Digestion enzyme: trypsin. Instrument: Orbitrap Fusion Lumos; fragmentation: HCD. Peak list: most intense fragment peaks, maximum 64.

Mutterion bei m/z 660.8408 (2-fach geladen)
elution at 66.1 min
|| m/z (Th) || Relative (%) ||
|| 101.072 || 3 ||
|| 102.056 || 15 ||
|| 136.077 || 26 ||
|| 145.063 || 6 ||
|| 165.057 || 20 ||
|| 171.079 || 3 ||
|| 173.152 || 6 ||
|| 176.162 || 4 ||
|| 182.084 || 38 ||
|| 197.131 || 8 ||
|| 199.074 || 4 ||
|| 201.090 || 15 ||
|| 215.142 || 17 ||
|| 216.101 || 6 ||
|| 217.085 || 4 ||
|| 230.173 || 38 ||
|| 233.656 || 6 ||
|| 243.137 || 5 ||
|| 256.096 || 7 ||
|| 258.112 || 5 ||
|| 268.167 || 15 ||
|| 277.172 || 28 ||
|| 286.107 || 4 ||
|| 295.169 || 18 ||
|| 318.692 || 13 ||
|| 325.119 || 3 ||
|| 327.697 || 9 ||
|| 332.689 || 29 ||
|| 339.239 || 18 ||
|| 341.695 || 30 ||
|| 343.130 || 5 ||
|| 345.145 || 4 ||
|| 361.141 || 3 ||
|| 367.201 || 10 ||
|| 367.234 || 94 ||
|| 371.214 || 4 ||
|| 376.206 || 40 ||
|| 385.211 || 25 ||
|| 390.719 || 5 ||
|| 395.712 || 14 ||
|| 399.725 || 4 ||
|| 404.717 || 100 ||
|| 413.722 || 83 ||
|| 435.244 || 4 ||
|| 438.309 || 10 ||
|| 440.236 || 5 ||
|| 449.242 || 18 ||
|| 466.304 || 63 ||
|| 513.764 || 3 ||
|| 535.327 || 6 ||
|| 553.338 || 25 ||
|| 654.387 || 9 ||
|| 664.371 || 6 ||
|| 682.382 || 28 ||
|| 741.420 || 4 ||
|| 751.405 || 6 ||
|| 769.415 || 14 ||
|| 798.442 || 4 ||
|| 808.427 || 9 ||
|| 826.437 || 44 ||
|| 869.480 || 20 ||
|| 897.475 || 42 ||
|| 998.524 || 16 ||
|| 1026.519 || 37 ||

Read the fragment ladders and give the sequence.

The 2+ precursor ion, m/z 660.8408, has neutral mass 1319.667 Da.

b series, read from the N-terminus, beginning at a proton (1.007):
b1 367.234: +366.227 = H with the terminal +229.16
b2 466.304: +99.070 = V
b3 553.338: +87.034 = S
b4 682.382: +129.044 = E
b5 769.415: +87.033 = S
b6 826.437: +57.022 = G
b7 897.475: +71.038 = A
b8 1026.519: +129.044 = E
The last b ion falls 276.14 short of MH+ minus water, which corresponds to possibly L/I + Y

Reading, N- to C-terminus: [TMT6plex]-HVSESGAE[gap 276.14] (unresolved stretches are given as masses).

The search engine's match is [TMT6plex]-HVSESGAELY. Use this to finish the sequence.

276.14 = LY (calculated 276.147)
Its calculated mass is 1319.656 Da, and the precursor gives 1319.667.

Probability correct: 99%
Annotation:
102.056: imm(E)
136.077: imm(Y)
145.063: int. SG
182.084: y1
199.074: int. SE-H2O
201.090: int. AE
215.142: int. EL-CO
216.101: int. SGA
217.085: int. SE
230.173: whole tag
243.137: int. EL
258.112: int. GAE
295.169: y2
339.239: a1
345.145: int. ESGA
361.141: int. SESG
367.234: b1
376.206: b5-H2O 2+
385.211: b5 2+
404.717: b6-H2O 2+
413.722: b6 2+
438.309: a2
440.236: b7-H2O 2+
449.242: b7 2+
466.304: b2
513.764: b8 2+
535.327: b3-H2O
553.338: b3
654.387: a4
664.371: b4-H2O
682.382: b4
741.420: a5
751.405: b5-H2O
769.415: b5
798.442: a6
808.427: b6-H2O
826.437: b6
869.480: a7
897.475: b7
998.524: a8
1026.519: b8